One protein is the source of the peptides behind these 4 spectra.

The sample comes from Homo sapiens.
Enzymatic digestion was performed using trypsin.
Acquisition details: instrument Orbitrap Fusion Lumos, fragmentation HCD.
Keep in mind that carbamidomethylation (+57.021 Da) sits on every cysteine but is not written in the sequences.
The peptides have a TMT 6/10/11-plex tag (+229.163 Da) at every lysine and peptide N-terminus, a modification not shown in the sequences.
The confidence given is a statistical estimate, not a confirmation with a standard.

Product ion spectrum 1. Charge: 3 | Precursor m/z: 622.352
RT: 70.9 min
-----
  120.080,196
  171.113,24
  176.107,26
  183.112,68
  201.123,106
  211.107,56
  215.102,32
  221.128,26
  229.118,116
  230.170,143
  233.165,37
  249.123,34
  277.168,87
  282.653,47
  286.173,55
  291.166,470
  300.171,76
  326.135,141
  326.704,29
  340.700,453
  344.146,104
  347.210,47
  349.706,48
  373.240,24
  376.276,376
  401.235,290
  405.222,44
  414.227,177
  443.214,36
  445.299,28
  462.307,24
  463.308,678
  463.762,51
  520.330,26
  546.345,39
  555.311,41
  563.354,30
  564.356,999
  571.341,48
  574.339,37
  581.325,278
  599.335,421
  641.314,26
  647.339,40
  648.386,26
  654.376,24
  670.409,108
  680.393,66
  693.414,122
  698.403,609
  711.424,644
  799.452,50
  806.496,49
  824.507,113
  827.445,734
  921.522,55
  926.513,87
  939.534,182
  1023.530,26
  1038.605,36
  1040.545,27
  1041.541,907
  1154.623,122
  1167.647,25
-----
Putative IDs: {"GNPTVEVDLFTSK": "almost certain"}
Ions assigned:
-----
  120.080,196 <immonium F>
  171.113,24 <unknown>
  176.107,26 <unknown>
  183.112,68 <int TV-H2O>
  201.123,106 <int TV>
  211.107,56 <int VE-H2O>
  215.102,32 <int VD>
  221.128,26 <int FT-CO>
  229.118,116 <int VE>
  230.170,143 <intact tag>
  233.165,37 <unknown>
  249.123,34 <int FT>
  277.168,87 <unknown>
  282.653,47 <unknown>
  286.173,55 <unknown>
  291.166,470 <unknown>
  300.171,76 <unknown>
  326.135,141 <int EVD-H2O>
  326.704,29 <unknown>
  340.700,453 <unknown>
  344.146,104 <int EVD>
  347.210,47 <y4-H2O++>
  349.706,48 <unknown>
  373.240,24 <a2+>
  376.276,376 <y1+>
  401.235,290 <b2+>
  405.222,44 <unknown>
  414.227,177 <unknown>
  443.214,36 <int VEVD>
  445.299,28 <y2-H2O+>
  462.307,24 <unknown>
  463.308,678 <y2+>
  463.762,51 <unknown>
  520.330,26 <unknown>
  546.345,39 <y3-H2O+>
  555.311,41 <unknown>
  563.354,30 <unknown>
  564.356,999 <y3+>
  571.341,48 <a4+>
  574.339,37 <unknown>
  581.325,278 <b4-H2O+>
  599.335,421 <b4+>
  641.314,26 <int PTVEVD>
  647.339,40 <unknown>
  648.386,26 <unknown>
  654.376,24 <unknown>
  670.409,108 <a5+>
  680.393,66 <b5-H2O+>
  693.414,122 <y4-H2O+>
  698.403,609 <b5+>
  711.424,644 <y4+>
  799.452,50 <a6+>
  806.496,49 <y5-H2O+>
  824.507,113 <y5+>
  827.445,734 <b6+>
  921.522,55 <y6-H2O+>
  926.513,87 <b7+>
  939.534,182 <y6+>
  1023.530,26 <b8-H2O+>
  1038.605,36 <y7+>
  1040.545,27 <unknown>
  1041.541,907 <b8+>
  1154.623,122 <b9+>
  1167.647,25 <y8+>
-----

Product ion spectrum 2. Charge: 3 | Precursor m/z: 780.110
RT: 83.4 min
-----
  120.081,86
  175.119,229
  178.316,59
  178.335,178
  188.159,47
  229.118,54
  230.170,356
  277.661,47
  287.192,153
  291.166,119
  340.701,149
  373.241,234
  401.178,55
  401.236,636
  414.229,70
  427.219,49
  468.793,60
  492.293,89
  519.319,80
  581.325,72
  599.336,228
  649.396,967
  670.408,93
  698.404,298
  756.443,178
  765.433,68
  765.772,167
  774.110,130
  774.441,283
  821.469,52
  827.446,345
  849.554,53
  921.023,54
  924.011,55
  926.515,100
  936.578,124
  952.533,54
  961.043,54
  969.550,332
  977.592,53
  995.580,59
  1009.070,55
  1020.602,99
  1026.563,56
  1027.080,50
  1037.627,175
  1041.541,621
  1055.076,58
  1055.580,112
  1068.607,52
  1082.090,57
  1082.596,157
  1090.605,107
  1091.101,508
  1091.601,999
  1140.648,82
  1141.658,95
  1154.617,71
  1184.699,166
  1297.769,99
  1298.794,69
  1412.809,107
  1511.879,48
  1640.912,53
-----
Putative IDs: {"GNPTVEVDLFTSKGLFR": "almost certain"}
Ions assigned:
-----
  120.081,86 <immonium F>
  175.119,229 <y1+>
  178.316,59 <unknown>
  178.335,178 <unknown>
  188.159,47 <unknown>
  229.118,54 <int VE>
  230.170,356 <intact tag>
  277.661,47 <unknown>
  287.192,153 <b1+>
  291.166,119 <unknown>
  340.701,149 <unknown>
  373.241,234 <a2+>
  401.178,55 <unknown>
  401.236,636 <b2+>
  414.229,70 <unknown>
  427.219,49 <int PTVE>
  468.793,60 <y6++>
  492.293,89 <y4+>
  519.319,80 <y7++>
  581.325,72 <b4-H2O+>
  599.336,228 <b4+>
  649.396,967 <y9++>
  670.408,93 <a5+>
  698.404,298 <b5+>
  756.443,178 <y11++>
  765.433,68 <unknown>
  765.772,167 <unknown>
  774.110,130 <precursor-H2O+++>
  774.441,283 <precursor-NH3+++>
  821.469,52 <unknown>
  827.446,345 <b6+>
  849.554,53 <y5+>
  921.023,54 <y14++>
  924.011,55 <b13++>
  926.515,100 <b7+>
  936.578,124 <y6+>
  952.533,54 <b14++>
  961.043,54 <y15-NH3++>
  969.550,332 <y15++>
  977.592,53 <unknown>
  995.580,59 <unknown>
  1009.070,55 <b15++>
  1020.602,99 <y7-NH3+>
  1026.563,56 <y16++>
  1027.080,50 <unknown>
  1037.627,175 <y7+>
  1041.541,621 <b8+>
  1055.076,58 <unknown>
  1055.580,112 <unknown>
  1068.607,52 <unknown>
  1082.090,57 <unknown>
  1082.596,157 <b16++>
  1090.605,107 <unknown>
  1091.101,508 <unknown>
  1091.601,999 <unknown>
  1140.648,82 <unknown>
  1141.658,95 <unknown>
  1154.617,71 <b9+>
  1184.699,166 <y8+>
  1297.769,99 <y9+>
  1298.794,69 <unknown>
  1412.809,107 <y10+>
  1511.879,48 <y11+>
  1640.912,53 <y12+>
-----

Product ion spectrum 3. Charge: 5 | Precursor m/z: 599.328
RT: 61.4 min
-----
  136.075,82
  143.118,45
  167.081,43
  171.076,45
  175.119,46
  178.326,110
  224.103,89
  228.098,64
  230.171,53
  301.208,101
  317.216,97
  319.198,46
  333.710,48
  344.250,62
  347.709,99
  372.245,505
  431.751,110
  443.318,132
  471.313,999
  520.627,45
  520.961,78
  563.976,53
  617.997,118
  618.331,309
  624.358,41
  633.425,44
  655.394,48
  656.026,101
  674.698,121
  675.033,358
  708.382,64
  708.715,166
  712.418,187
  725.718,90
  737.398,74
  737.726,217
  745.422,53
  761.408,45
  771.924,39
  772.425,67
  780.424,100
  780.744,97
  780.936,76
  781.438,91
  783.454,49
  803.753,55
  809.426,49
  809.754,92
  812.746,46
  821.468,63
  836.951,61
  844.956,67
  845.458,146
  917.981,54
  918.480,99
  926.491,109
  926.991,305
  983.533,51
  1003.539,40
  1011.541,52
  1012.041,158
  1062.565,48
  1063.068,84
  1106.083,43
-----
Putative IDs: {"AAVPSGASTGIYEALELRDNDKTR": "almost certain"}
Ions assigned:
-----
  136.075,82 <immonium Y>
  143.118,45 <unknown>
  167.081,43 <unknown>
  171.076,45 <unknown>
  175.119,46 <y1+>
  178.326,110 <unknown>
  224.103,89 <unknown>
  228.098,64 <unknown>
  230.171,53 <intact tag>
  301.208,101 <b1+>
  317.216,97 <y3++>
  319.198,46 <unknown>
  333.710,48 <unknown>
  344.250,62 <a2+>
  347.709,99 <unknown>
  372.245,505 <b2+>
  431.751,110 <y5++>
  443.318,132 <a3+>
  471.313,999 <b3+>
  520.627,45 <y11+++>
  520.961,78 <y11+++ iso1>
  563.976,53 <unknown>
  617.997,118 <y13+++>
  618.331,309 <unknown>
  624.358,41 <unknown>
  633.425,44 <y3+>
  655.394,48 <b5+>
  656.026,101 <unknown>
  674.698,121 <y15+++>
  675.033,358 <unknown>
  708.382,64 <y16+++>
  708.715,166 <unknown>
  712.418,187 <b6+>
  725.718,90 <unknown>
  737.398,74 <y17+++>
  737.726,217 <unknown>
  745.422,53 <unknown>
  761.408,45 <unknown>
  771.924,39 <y11-NH3++>
  772.425,67 <y11-NH3++ iso1>
  780.424,100 <unknown>
  780.744,97 <unknown>
  780.936,76 <unknown>
  781.438,91 <unknown>
  783.454,49 <b7+>
  803.753,55 <unknown>
  809.426,49 <unknown>
  809.754,92 <unknown>
  812.746,46 <unknown>
  821.468,63 <unknown>
  836.951,61 <unknown>
  844.956,67 <y12++>
  845.458,146 <y5-NH3+>
  917.981,54 <y13-NH3++>
  918.480,99 <y13-NH3++ iso1>
  926.491,109 <y13++>
  926.991,305 <unknown>
  983.533,51 <unknown>
  1003.539,40 <unknown>
  1011.541,52 <y15++>
  1012.041,158 <unknown>
  1062.565,48 <unknown>
  1063.068,84 <unknown>
  1106.083,43 <unknown>
-----

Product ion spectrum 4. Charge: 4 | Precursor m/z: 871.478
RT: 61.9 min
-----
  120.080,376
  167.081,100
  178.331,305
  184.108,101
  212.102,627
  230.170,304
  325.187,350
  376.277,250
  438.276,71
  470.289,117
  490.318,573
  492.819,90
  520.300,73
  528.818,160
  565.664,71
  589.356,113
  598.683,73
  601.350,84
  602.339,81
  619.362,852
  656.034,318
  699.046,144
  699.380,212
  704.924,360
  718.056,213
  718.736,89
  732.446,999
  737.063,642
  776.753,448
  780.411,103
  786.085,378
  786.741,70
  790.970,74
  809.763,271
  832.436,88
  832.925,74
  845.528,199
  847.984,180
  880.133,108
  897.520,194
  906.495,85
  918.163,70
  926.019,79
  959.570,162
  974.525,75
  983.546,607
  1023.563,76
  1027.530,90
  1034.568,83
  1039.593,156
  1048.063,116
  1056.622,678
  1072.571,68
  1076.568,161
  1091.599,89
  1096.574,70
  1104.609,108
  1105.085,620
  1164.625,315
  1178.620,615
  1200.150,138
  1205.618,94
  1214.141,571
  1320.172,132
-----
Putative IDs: {"EKYGKDATNVGDEGGFAPNILENK": "almost certain"}
Ions assigned:
-----
  120.080,376 <immonium F>
  167.081,100 <unknown>
  178.331,305 <unknown>
  184.108,101 <int PN-CO>
  212.102,627 <int PN>
  230.170,304 <intact tag>
  325.187,350 <int PNI>
  376.277,250 <y1+>
  438.276,71 <unknown>
  470.289,117 <b6+++>
  490.318,573 <y2+>
  492.819,90 <unknown>
  520.300,73 <y7-NH3++>
  528.818,160 <y7++>
  565.664,71 <b9+++>
  589.356,113 <unknown>
  598.683,73 <b10+++>
  601.350,84 <y3-H2O+>
  602.339,81 <y3-NH3+>
  619.362,852 <y3+>
  656.034,318 <b12+++>
  699.046,144 <b13+++>
  699.380,212 <b13+++ iso1>
  704.924,360 <b6++>
  718.056,213 <b14+++>
  718.736,89 <unknown>
  732.446,999 <y4+>
  737.063,642 <b15+++>
  776.753,448 <unknown>
  780.411,103 <unknown>
  786.085,378 <b16+++>
  786.741,70 <unknown>
  790.970,74 <b8++>
  809.763,271 <b17+++>
  832.436,88 <unknown>
  832.925,74 <unknown>
  845.528,199 <y5+>
  847.984,180 <b9++>
  880.133,108 <b19+++>
  897.520,194 <b10++>
  906.495,85 <unknown>
  918.163,70 <unknown>
  926.019,79 <b11++>
  959.570,162 <y6+>
  974.525,75 <unknown>
  983.546,607 <b12++>
  1023.563,76 <unknown>
  1027.530,90 <unknown>
  1034.568,83 <unknown>
  1039.593,156 <y7-NH3+>
  1048.063,116 <b13++>
  1056.622,678 <y7+>
  1072.571,68 <unknown>
  1076.568,161 <b14++>
  1091.599,89 <unknown>
  1096.574,70 <b15-NH3++>
  1104.609,108 <unknown>
  1105.085,620 <b15++>
  1164.625,315 <unknown>
  1178.620,615 <b16++>
  1200.150,138 <unknown>
  1205.618,94 <b17-NH3++>
  1214.141,571 <b17++>
  1320.172,132 <unknown>
-----

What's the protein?
Alpha-enolase (ENO1, P06733).

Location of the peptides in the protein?
GNPTVEVDLFTSK (16-28), GNPTVEVDLFTSKGLFR (16-32), AAVPSGASTGIYEALELRDNDKTR (33-56), EKYGKDATNVGDEGGFAPNILENK (198-221).

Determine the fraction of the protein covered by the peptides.
They account for 65 of the protein's 434 residues (15%).